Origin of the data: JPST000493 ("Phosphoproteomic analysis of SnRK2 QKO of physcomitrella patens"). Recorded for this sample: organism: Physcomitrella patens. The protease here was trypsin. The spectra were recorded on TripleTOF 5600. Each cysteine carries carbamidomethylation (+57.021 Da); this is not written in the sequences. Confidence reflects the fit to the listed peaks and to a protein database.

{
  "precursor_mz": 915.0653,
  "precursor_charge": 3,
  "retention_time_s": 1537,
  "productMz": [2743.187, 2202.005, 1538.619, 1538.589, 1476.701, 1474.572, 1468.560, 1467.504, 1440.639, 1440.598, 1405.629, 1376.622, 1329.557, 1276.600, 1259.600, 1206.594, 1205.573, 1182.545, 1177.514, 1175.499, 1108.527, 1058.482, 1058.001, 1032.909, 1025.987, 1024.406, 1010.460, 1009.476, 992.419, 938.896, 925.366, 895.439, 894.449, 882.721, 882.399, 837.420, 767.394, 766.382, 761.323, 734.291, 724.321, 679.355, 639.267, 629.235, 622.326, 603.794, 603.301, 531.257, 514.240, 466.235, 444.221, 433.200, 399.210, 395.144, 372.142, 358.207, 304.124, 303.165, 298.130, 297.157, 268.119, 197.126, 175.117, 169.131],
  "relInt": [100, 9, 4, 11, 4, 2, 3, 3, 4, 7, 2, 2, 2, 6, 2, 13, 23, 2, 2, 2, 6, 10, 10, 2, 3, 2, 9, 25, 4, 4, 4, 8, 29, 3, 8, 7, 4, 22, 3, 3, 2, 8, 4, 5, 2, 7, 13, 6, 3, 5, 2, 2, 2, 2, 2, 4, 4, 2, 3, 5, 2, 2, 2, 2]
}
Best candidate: LNSFS(+79.97)PAAM(+15.99)HDAEAPVDGASGGVYQR
Est. probability: 0.60
Lower-ranked matches: LNS(+79.97)FSPAAM(+15.99)HDAEAPVDGASGGVYQR 0.40
Too few site-determining ions to place the modification firmly.
Ion assignments, assuming the first: 175.117 = y1 | 197.126 = int PV | 297.157 = b3-H2O | 444.221 = b4-H2O | 466.235 = y3 | 531.257 = b5-H3PO4 | 603.301 = y12^2+ | 622.326 = y5 | 629.235 = b5 | 679.355 = y6 | 734.291 = b13^2+ | 766.382 = y7 | 837.420 = y8 | 882.399 = prec-H3PO4^3+ | 894.449 = y9 | 925.366 = b17^2+ | 1009.476 = y10 | 1024.406 = b20-NH3^2+ | 1032.909 = b20^2+ | 1058.001 = y21^2+ | 1108.527 = y11 | 1205.573 = y12 | 1259.600 = y13-NH3 | 1440.639 = b14-H3PO4 | 1476.701 = y15 | 1538.589 = b14 | 2743.187 = prec